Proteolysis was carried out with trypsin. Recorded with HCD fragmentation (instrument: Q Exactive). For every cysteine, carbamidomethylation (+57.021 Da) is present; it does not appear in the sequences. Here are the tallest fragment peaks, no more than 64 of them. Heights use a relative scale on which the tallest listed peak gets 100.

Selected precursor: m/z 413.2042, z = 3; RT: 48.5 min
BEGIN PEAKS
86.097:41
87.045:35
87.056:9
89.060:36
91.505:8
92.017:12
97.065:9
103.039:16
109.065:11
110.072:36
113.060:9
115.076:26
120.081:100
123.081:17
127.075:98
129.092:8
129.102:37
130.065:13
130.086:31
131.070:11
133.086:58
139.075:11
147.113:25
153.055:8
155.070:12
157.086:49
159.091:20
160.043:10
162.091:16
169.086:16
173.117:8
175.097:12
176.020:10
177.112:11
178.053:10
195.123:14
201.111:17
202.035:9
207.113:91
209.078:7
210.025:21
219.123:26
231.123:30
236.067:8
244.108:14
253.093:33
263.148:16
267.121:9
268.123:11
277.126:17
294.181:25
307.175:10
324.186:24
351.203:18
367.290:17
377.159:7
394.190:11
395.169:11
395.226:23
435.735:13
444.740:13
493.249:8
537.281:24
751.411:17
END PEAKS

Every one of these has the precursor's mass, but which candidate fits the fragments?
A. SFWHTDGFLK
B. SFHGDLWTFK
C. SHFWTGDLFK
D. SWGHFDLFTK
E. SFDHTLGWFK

SFDHTLGWFK, option E.

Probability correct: 99%
Fragment ions:
86.10  imm(L/I)
110.07  imm(H)
120.08  imm(F)
129.10  y1-18
130.09  y1-17
147.11  y1
159.09  imm(W)
207.11  a2
294.18  y2
435.74  y7-18^2+
444.74  y7^2+
493.25  y8-18^2+
537.28  y4
751.41  y6